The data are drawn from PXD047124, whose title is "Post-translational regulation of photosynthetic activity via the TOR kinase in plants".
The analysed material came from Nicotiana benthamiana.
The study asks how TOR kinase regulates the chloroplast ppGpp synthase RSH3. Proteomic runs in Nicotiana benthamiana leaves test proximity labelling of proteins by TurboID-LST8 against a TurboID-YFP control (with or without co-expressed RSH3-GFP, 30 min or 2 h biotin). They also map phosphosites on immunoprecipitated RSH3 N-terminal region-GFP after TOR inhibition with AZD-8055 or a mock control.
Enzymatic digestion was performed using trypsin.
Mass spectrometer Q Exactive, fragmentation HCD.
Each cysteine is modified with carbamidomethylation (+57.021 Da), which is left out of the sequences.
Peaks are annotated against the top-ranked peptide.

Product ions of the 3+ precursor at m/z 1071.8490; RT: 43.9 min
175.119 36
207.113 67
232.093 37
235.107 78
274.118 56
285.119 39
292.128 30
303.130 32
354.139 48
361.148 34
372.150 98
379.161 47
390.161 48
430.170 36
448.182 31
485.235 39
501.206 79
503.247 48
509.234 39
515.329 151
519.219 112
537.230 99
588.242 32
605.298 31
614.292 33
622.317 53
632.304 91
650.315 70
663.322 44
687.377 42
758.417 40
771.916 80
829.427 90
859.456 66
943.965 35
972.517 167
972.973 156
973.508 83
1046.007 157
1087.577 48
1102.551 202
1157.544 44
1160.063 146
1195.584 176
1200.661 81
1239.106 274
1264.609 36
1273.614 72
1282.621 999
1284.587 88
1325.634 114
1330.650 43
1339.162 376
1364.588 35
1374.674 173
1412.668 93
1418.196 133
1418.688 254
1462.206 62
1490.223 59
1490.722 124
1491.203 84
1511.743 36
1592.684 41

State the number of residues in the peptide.
31 residues.

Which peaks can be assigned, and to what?
175.119 = y1 +R, 515.329 = y4 +LIN, 687.377 = y6 +GD, 758.417 = y7 +A, 859.456 = y8 +T, 1087.577 = y10 +DL, 1200.661 = y11 +L, 771.916 = y14^2+ +RAD, 829.427 = y15^2+ +D, 943.965 = y17^2+ +ND, 1046.007 = y19^2+ +FG, 1102.551 = y20^2+ +L, 1160.063 = y21^2+ +D, 1195.584 = y22^2+ +A, 1239.106 = y23^2+ +S, 1282.621 = y24^2+ +S, 1339.162 = y25^2+ +I, 1374.674 = y26^2+ +A, 1418.196 = y27^2+ +S, 1490.223 = y29^2+ +GS, 235.107 = b2 +FS, 292.128 = b3 +G, 379.161 = b4 +S, 537.230 = b6 +SA, 650.315 = b7 +I, 1273.614 = y24-H2O^2+, 1330.650 = y25-NH3^2+, 274.118 = b3-H2O, 361.148 = b4-H2O, 448.182 = b5-H2O, 519.219 = b6-H2O, 632.304 = b7-H2O, 207.113 = a2, 509.234 = a6, 622.317 = a7, 232.093 = internal-SGS, 303.130 = internal-GSSA, 501.206 = internal-NDDR, 1418.688 = y27^2+ isotope, 1490.722 = y29^2+ isotope

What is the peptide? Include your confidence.
- FSGSSAISSADLFGNDDRADLDLTAGDLINR (confidence 0.99)